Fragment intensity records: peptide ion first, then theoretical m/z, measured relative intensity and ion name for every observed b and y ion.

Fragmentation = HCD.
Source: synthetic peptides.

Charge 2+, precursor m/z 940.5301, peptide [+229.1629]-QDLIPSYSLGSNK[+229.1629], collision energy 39
(358.229, 15) (b1)
(376.276, 12) (y1)
(473.256, 100) (b2)
(490.319, 8) (y2)
(577.351, 8) (y3)
(586.340, 69) (b3)
(634.372, 16) (y4)
(699.424, 32) (b4)
(747.456, 6) (y5)
(834.488, 8) (y6)
(883.509, 2) (b6)
(997.552, 3) (y7)
(1084.584, 2) (y8)
(1133.604, 1) (b8)
(1181.636, 25) (y9)
(1294.720, 2) (y10)

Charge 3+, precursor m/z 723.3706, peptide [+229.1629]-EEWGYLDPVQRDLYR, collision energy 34
(175.119, 8) (y1)
(359.213, 3) (b1)
(451.266, 8) (y3)
(488.255, 6) (b2)
(523.791, 100) (y8 2+)
(566.293, 1) (y4)
(674.335, 3) (b3)
(731.356, 6) (b4)
(840.928, 1) (y13 2+)
(859.423, 3) (b12 2+)
(894.419, 4) (b5)
(1007.504, 4) (b6)
(1046.574, 1) (y8)
(1122.531, 15) (b7)

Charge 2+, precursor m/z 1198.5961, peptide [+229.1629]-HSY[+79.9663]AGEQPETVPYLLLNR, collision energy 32
(175.119, 23) (y1)
(289.162, 10) (y2)
(367.229, 58) (b1)
(402.246, 14) (y3)
(454.261, 23) (b2)
(515.330, 14) (y4)
(628.414, 8) (y5)
(697.291, 14) (b3)
(768.328, 17) (b4)
(791.477, 5) (y6)
(825.349, 6) (b5)
(888.530, 100) (y7)
(954.392, 34) (b6)
(987.599, 16) (y8)
(1082.451, 64) (b7)
(1088.646, 13) (y9)
(1308.546, 12) (b9)
(1314.742, 64) (y11)
(1442.800, 20) (y12)
(1508.662, 19) (b11)
(1628.864, 15) (y14)
(1699.901, 10) (y15)

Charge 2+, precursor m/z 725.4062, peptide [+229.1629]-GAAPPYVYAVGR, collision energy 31
(175.119, 18) (y1)
(232.140, 4) (y2)
(287.192, 11) (b1)
(358.229, 32) (b2)
(429.266, 79) (b3)
(511.277, 14) (y9 2+)
(526.319, 4) (b4)
(565.309, 5) (y5)
(786.435, 19) (b6)
(885.503, 26) (b7)
(924.494, 14) (y8)
(1021.547, 100) (y9)
(1048.567, 9) (b8)
(1092.584, 23) (y10)
(1119.604, 11) (b9)
(1163.621, 9) (y11)
(1218.672, 5) (b10)
(1275.693, 8) (b11)

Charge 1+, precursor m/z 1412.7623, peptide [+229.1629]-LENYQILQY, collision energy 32
(343.254, 8) (b1)
(472.297, 15) (b2)
(586.340, 22) (b3)
(749.403, 30) (b4)
(877.462, 100) (b5)
(990.546, 61) (b6)
(1103.630, 34) (b7)
(1231.688, 15) (b8)

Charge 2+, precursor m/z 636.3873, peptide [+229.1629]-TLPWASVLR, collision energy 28
(175.119, 74) (y1)
(288.203, 4) (y2)
(331.218, 57) (b1)
(387.271, 3) (y3)
(414.740, 2) (y7 2+)
(444.302, 100) (b2)
(471.282, 2) (y8 2+)
(474.303, 3) (y4)
(545.341, 5) (y5)
(727.434, 8) (b4)
(731.420, 2) (y6)
(798.471, 11) (b5)
(828.473, 72) (y7)
(885.503, 11) (b6)
(941.557, 21) (y8)
(984.572, 18) (b7)
(1097.656, 23) (b8)

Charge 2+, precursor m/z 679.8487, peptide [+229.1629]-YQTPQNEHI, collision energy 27
(269.161, 41) (y2)
(393.234, 4) (b1)
(398.203, 6) (y3)
(512.246, 6) (y4)
(521.292, 7) (b2)
(614.301, 100) (b8 2+)
(622.340, 23) (b3)
(737.358, 10) (y6)
(847.451, 10) (b5)
(961.494, 8) (b6)
(1090.537, 44) (b7)

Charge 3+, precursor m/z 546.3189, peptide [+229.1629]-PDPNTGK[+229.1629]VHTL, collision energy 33
(132.102, 2) (y1)
(233.150, 10) (y2)
(370.208, 16) (y3)
(442.250, 100) (b2)
(469.277, 34) (y4)
(492.806, 5) (y7 2+)
(539.303, 3) (b3)
(549.827, 2) (y8 2+)
(584.840, 52) (b7 2+)
(598.353, 61) (y9 2+)
(634.374, 95) (b8 2+)
(653.346, 11) (b4)
(702.904, 18) (b9 2+)
(754.393, 2) (b5)
(883.556, 3) (y6)
(984.604, 2) (y7)

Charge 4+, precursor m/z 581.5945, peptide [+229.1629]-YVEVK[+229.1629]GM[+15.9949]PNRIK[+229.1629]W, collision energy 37
(205.097, 14) (y1)
(393.234, 43) (b1)
(416.274, 14) (y4 2+)
(492.302, 29) (b2)
(521.822, 64) (y6 2+)
(535.322, 86) (y9 3+)
(539.339, 43) (b5 2+)
(562.355, 100) (y2)
(567.850, 86) (b6 2+)
(568.345, 64) (y10 3+)
(611.359, 14) (y11 3+)
(621.345, 57) (b3)
(641.367, 50) (b7 2+)
(644.382, 14) (y12 3+)
(675.439, 36) (y3)
(720.413, 14) (b4)
(966.069, 7) (y12 2+)

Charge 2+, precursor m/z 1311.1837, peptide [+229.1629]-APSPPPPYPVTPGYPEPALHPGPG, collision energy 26
(173.092, 3) (y2)
(230.114, 2) (y3)
(301.207, 32) (b1)
(327.166, 20) (y4)
(398.260, 3) (b2)
(464.225, 15) (y5)
(485.292, 40) (b3)
(577.309, 3) (y6)
(582.345, 2) (b4)
(679.398, 4) (b5)
(745.399, 22) (y8)
(971.495, 14) (y10)
(971.989, 9) (y19 2+)
(1020.515, 6) (y20 2+)
(1036.567, 22) (b8)
(1069.041, 86) (y21 2+)
(1112.557, 2) (y22 2+)
(1148.104, 100) (b20 2+)
(1161.084, 26) (y23 2+)
(1196.631, 4) (b21 2+)
(1225.141, 9) (b22 2+)
(1232.688, 9) (b10)
(1288.632, 17) (y13)
(1333.735, 22) (b11)
(1389.680, 6) (y14)
(1585.801, 7) (y16)
(1650.873, 8) (b14)
(1876.968, 4) (b16)

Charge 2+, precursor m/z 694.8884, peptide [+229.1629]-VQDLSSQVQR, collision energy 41
(175.119, 74) (y1)
(303.178, 13) (y2)
(329.239, 39) (b1)
(402.246, 9) (y3)
(457.297, 23) (b2)
(530.305, 6) (y4)
(572.324, 100) (b3)
(617.337, 10) (y5)
(685.408, 34) (b4)
(704.369, 15) (y6)
(772.440, 30) (b5)
(817.453, 81) (y7)
(859.472, 21) (b6)
(932.480, 16) (y8)
(987.531, 26) (b7)
(1060.538, 25) (y9)
(1086.599, 5) (b8)

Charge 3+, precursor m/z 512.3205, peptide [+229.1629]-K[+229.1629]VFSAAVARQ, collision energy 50
(147.076, 24) (y1)
(294.218, 35) (b1 2+)
(303.178, 6) (y2)
(343.752, 22) (b2 2+)
(374.215, 7) (y3)
(417.286, 37) (b3 2+)
(460.802, 100) (b4 2+)
(473.283, 6) (y4)
(496.321, 81) (b5 2+)
(531.839, 41) (b6 2+)
(544.320, 10) (y5)
(581.373, 4) (b7 2+)
(587.428, 11) (b1)
(615.357, 7) (y6)
(702.389, 13) (y7)
(849.458, 8) (y8)
(920.597, 5) (b4)
(948.526, 5) (y9)
(991.634, 5) (b5)

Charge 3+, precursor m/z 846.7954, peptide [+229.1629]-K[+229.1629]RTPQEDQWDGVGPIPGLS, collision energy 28
(219.134, 6) (y2)
(276.155, 2) (y3)
(373.208, 100) (y4)
(583.345, 1) (y6)
(599.869, 1) (b6 2+)
(640.366, 3) (y7)
(657.383, 8) (b7 2+)
(721.412, 1) (b8 2+)
(796.456, 1) (y9)
(814.451, 4) (b9 2+)
(871.965, 24) (b10 2+)
(900.476, 11) (b11 2+)
(950.010, 31) (b12 2+)
(978.521, 29) (b13 2+)
(1027.047, 11) (b14 2+)
(1083.589, 96) (b15 2+)
(1160.626, 4) (b17 2+)
(1313.758, 2) (b7)